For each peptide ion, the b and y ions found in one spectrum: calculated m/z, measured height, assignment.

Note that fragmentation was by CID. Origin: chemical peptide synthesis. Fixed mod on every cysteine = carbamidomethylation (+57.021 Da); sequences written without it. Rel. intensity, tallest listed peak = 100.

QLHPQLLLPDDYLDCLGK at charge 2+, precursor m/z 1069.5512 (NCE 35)
317.218 2 y3
379.209 7 b3
476.262 4 b4
477.249 29 y4
578.330 5 b10++
592.276 10 y5
604.320 1 b5
654.811 2 y11++
705.360 12 y6
711.353 3 y12++
717.375 5 b12++
717.404 5 b6
830.488 10 b7
831.430 6 b14++
831.924 6 y14++
868.423 32 y7
880.450 27 y15++
911.446 6 b15++
943.572 21 b8
948.980 40 y16++
967.988 3 b16++
983.450 29 y8
996.498 7 b17++
1005.522 9 y17++
1040.625 10 b9
1098.477 27 y9
1155.652 3 b10
1195.530 100 y10
1270.679 5 b11
1308.614 47 y11
1421.698 21 y12
1433.742 1 b12
1534.782 8 y13
1546.826 4 b13
1661.853 4 b14
1662.841 4 y14
1759.894 49 y15
1896.952 1 y16
1934.968 1 b16
1991.990 5 b17

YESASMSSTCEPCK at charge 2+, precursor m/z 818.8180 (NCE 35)
293.113 11 b2
307.143 3 y2
380.145 8 b3
404.196 50 y3
451.182 2 b4
533.239 12 y4
538.214 7 b5
593.730 6 y10++
629.249 1 y11++
669.255 11 b6
672.765 30 y12++
693.269 26 y5
737.286 4 y13++
756.287 7 b7
794.317 29 y6
843.319 2 b8
881.349 44 y7
944.367 4 b9
968.381 100 y8
1099.422 42 y9
1104.397 4 b10
1186.454 56 y10
1233.440 41 b11
1257.491 17 y11
1330.493 1 b12
1344.523 42 y12
1473.565 1 y13
1490.523 7 b13

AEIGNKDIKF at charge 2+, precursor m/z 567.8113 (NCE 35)
166.086 1 y1
201.087 12 b2
294.181 12 y2
307.169 1 b6++
314.171 4 b3
364.682 1 b7++
371.193 2 b4
407.265 64 y3
411.229 2 y7++
421.224 1 b8++
467.771 56 y8++
485.235 13 b5
485.272 13 b9++
522.292 3 y4
532.293 3 y9++
613.330 4 b6
650.387 2 y5
728.357 100 b7
764.430 3 y6
821.452 18 y7
841.441 53 b8
934.536 9 y8
969.536 5 b9
1063.578 1 y9

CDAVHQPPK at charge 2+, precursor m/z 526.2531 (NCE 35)
235.142 2 y4++
244.166 11 y2
276.065 12 b2
341.218 95 y3
347.102 20 b3
353.206 3 y6++
356.148 3 b6++
388.724 13 y7++
404.674 3 b7++
446.170 23 b4
446.238 23 y8++
469.277 30 y4
583.229 17 b5
606.336 60 y5
705.404 20 y6
711.288 100 b6
776.441 28 y7
808.341 8 b7

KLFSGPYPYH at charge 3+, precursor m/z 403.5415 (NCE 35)
156.077 29 y1
160.074 1 y2++
195.131 1 b3++
208.600 14 y3++
242.186 4 b2
267.158 2 b5++
290.132 2 y4++
315.684 18 b6++
319.140 3 y2
338.658 84 y5++
367.169 9 y6++
389.255 26 b3
397.216 21 b7++
410.685 2 y7++
416.193 100 y3
445.742 2 b8++
476.287 5 b4
484.219 10 y8++
527.274 11 b9++
533.308 55 b5
540.761 3 y9++
579.256 16 y4
630.361 9 b6
676.309 4 y5
733.330 1 y6
793.424 4 b7
820.362 1 y7

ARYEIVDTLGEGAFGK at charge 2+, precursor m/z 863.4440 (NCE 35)
351.203 23 y3
391.209 4 b3
422.240 8 y4
479.261 27 y5
497.746 9 y10++
520.251 26 b4
531.285 3 b9++
547.280 9 y11++
559.796 8 b10++
603.822 8 y12++
608.304 6 y6
624.317 8 b11++
633.336 16 b5
665.325 25 y7
668.343 7 y13++
688.346 8 b13++
732.404 55 b6
749.875 25 y14++
761.880 13 b14++
778.409 29 y8
790.391 7 b15++
827.925 41 y15++
847.431 100 b7
879.457 60 y9
948.479 13 b8
994.484 24 y10
1061.563 24 b9
1093.552 18 y11
1118.584 13 b10
1206.636 19 y12
1247.627 42 b11
1304.648 4 b12
1335.679 8 y13
1375.685 35 b13
1498.742 8 y14
1522.754 19 b14
1579.775 12 b15

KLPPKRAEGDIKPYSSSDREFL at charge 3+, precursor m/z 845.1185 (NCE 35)
242.186 1 b2
279.170 1 y2
339.239 2 b3
340.174 2 y5++
396.266 4 b7++
408.213 1 y3
427.206 3 y7++
436.292 1 b4
460.787 3 b8++
489.298 2 b9++
546.812 54 b10++
552.254 4 y9++
564.314 10 y4
564.387 10 b5
600.780 46 y10++
603.354 11 b11++
664.828 14 y11++
667.401 40 b12++
679.341 9 y5
720.488 7 b6
721.370 58 y12++
766.373 5 y6
778.883 18 y13++
791.525 11 b7
797.459 8 b14++
807.394 12 y14++
853.405 7 y7
884.491 1 b16++
907.434 1 y16++
920.568 5 b8
928.007 2 b17++
940.437 14 y8
977.589 2 b9
985.484 11 y17++
985.521 11 b18++
1049.532 3 y18++
1063.571 1 b19++
1092.616 49 b10
1098.058 11 y19++
1103.500 7 y9
1146.585 100 y20++
1200.553 89 y10
1201.627 49 b21++
1205.700 9 b11
1328.648 3 y11
1333.795 11 b12
1430.848 1 b13
1441.732 5 y12
1613.781 1 y14
1813.860 1 y16

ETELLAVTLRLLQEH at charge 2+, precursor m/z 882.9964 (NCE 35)
285.119 8 y2
360.140 6 b3
413.178 17 y3
473.224 7 b4
505.293 1 y8++
526.262 21 y4
554.827 1 y9++
563.827 3 b10++
586.308 6 b5
590.346 7 y10++
620.369 1 b11++
639.346 45 y5
646.888 11 y11++
657.345 15 b6
676.911 1 b12++
703.430 19 y12++
756.414 10 b7
767.951 9 y13++
795.447 47 y6
805.462 5 b14++
818.475 19 y14++
857.461 6 b8
908.531 32 y7
970.546 3 b9
1009.579 100 y8
1108.647 71 y9
1126.647 29 b10
1179.684 90 y10
1239.731 25 b11
1292.769 22 y11
1352.815 68 b12
1405.853 2 y12
1480.873 46 b13
1534.895 1 y13
1609.916 60 b14

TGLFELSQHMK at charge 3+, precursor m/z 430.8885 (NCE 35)
147.113 2 y1
159.076 8 b2
208.110 1 y3++
272.139 6 y4++
272.160 6 b3
278.153 5 y2
315.655 5 y5++
372.197 10 y6++
415.212 6 y3
419.229 9 b4
436.718 4 y7++
507.256 3 b9++
510.253 90 y8++
543.271 3 y4
548.271 4 b5
566.795 100 y9++
572.776 1 b10++
595.305 79 y10++
630.303 7 y5
661.356 2 b6
743.387 6 y6
748.388 1 b7
872.429 2 y7
876.446 1 b8
1019.498 1 y8

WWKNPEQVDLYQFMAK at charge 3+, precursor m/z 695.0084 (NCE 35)
218.150 2 y2
251.134 1 b3++
308.156 1 b4++
349.190 5 y3
373.166 14 b2
394.194 3 y6++
421.203 6 b6++
450.736 2 y7++
485.233 19 b7++
496.259 13 y4
501.261 3 b3
508.250 4 y8++
534.767 25 b8++
557.784 5 y9++
592.280 28 b9++
615.304 8 b4
621.813 10 y10++
624.317 21 y5
648.822 14 b10++
686.334 22 y11++
712.357 2 b5
730.354 11 b11++
734.861 9 y12++
787.381 60 y6
791.882 11 y13++
794.383 10 b12++
841.399 11 b6
855.930 100 y14++
867.917 7 b13++
900.465 49 y7
933.438 12 b14++
948.969 36 y15++
968.956 59 b15++
969.458 59 b7
1015.492 56 y8
1068.526 3 b8
1114.560 20 y9
1183.553 2 b9
1242.619 8 y10
1296.637 1 b10
1371.661 1 y11
1459.700 1 b11
1468.714 1 y12
1582.757 1 y13
1587.759 1 b12

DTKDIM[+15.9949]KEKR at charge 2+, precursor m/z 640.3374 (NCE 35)
287.148 1 b5++
303.214 1 y2
354.197 1 y5++
360.665 1 b6++
410.739 2 y6++
432.257 1 y3
460.204 1 b4
489.234 1 b8++
532.300 1 y8++
553.282 1 b9++
560.352 6 y4
573.288 81 b5
582.824 1 y9++
707.387 2 y5
720.323 100 b6
820.471 24 y6
848.418 1 b7
935.498 1 y7
1063.593 1 y8
1105.556 1 b9
1164.641 1 y9

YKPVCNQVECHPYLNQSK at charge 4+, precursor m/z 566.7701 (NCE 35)
195.113 1 b3++
234.145 1 y2
292.166 14 b2
295.169 1 y5++
324.662 3 b5++
329.507 1 y8+++
362.203 1 y3
376.701 1 y6++
381.684 4 b6++
382.850 1 y9+++
389.218 1 b3
425.227 10 y7++
445.713 15 b7++
458.887 6 y11+++
488.287 5 b4
493.756 6 y8++
495.247 11 b8++
501.573 6 y12+++
539.588 15 y13+++
573.772 7 y9++
589.330 2 y5
592.931 7 y14+++
596.945 1 b14+++
634.959 1 b15+++
638.293 61 y10++
639.784 21 b10++
648.317 5 b5
658.305 27 y16+++
687.827 100 y11++
706.656 2 b17+++
708.313 8 b11++
751.856 12 y12++
762.360 9 b6
808.878 14 y13++
838.371 1 b13++
849.446 6 y7
888.893 2 y14++
890.419 5 b7
894.913 1 b14++
938.427 1 y15++
986.505 2 y8
989.487 1 b8
1146.536 1 y9
1278.561 1 b10
1415.620 1 b11

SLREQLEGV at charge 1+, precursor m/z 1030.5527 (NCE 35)
357.224 5 b3
417.234 1 y4
486.267 11 b4
545.293 1 y5
614.326 8 b5
674.336 1 y6
727.410 14 b6
830.437 8 y7
856.452 100 b7
913.474 14 b8
943.521 4 y8

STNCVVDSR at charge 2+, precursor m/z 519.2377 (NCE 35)
175.119 9 y1
189.087 12 b2
262.151 56 y2
288.161 1 y5++
303.130 2 b3
368.176 1 y6++
377.178 56 y3
425.198 100 y7++
463.161 26 b4
476.246 80 y4
562.229 24 b5
575.315 42 y5
661.297 21 b6
735.345 40 y6
776.324 36 b7
849.388 58 y7
863.356 11 b8
950.436 1 y8